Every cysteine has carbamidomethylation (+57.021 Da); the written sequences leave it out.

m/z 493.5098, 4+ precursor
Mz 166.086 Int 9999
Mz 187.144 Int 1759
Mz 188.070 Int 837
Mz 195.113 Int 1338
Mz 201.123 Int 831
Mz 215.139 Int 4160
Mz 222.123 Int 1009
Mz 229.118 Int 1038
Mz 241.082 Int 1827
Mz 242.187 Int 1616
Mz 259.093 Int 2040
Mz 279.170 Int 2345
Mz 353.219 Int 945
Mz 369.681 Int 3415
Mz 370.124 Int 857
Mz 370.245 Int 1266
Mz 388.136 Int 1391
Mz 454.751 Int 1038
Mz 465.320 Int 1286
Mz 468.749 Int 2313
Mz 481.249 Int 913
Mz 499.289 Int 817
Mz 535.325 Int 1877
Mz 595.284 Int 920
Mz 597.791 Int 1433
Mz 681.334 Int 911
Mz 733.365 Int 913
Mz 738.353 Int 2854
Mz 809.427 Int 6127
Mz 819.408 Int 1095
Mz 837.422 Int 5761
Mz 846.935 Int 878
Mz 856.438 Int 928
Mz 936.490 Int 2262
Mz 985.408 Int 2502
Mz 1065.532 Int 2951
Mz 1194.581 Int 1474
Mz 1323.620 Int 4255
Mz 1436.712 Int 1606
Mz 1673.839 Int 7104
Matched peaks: y1 = 166.086; y2 = 279.170; y4 = 535.325; b4 = 481.249; b6 = 681.334; b7 = 738.353; b7^2+ = 369.681; b8 = 837.422; b9 = 936.490; b9^2+ = 468.749; b10 = 1065.532; b11 = 1194.581; b11^2+ = 597.791; b12 = 1323.620; b13 = 1436.712; b15^2+ = 846.935; y15-17^2+ = 856.438; b8-18 = 819.408; a8 = 809.427; int VE-28 = 201.123; int VE = 229.118; int EE-18 = 241.082; int IK = 242.187; int EE = 259.093; int EEE-18 = 370.124; int IKQ = 370.245; int EEE = 388.136; int EIKQ = 499.289
Interpretation: NKTHEAGVVEEEIKQIF
How sure: 0.99
Monoisotopic mass: 1970.0109 Da
Mass error: -0.4 ppm
Explained intensity: 73%
Backbone bonds with an ion: 11 of 16
Species: Caenorhabditis elegans
Precursor neutral mass: 1970.010 Da
Order not fixed by the main ion series: N1-H4, E5-A6, K14-Q15

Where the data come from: The sample material stems from Caenorhabditis elegans. Sample details: strain: syp-4::ha(ie29); gfp::cosa-1(meIs8); genotype: HA-tagged SYP-4, GFP-tagged COSA-1; material: meiotic nuclei from germline; time: young adult (48 hours after L1); medium: peptone-enriched nematode growth medium with E. coli OP50; treatment: bait: anti-HA antibody (SYP-4::HA); extract: anti-HA immunoprecipitation, in-gel digestion. Peptides were generated by digestion with chymotrypsin.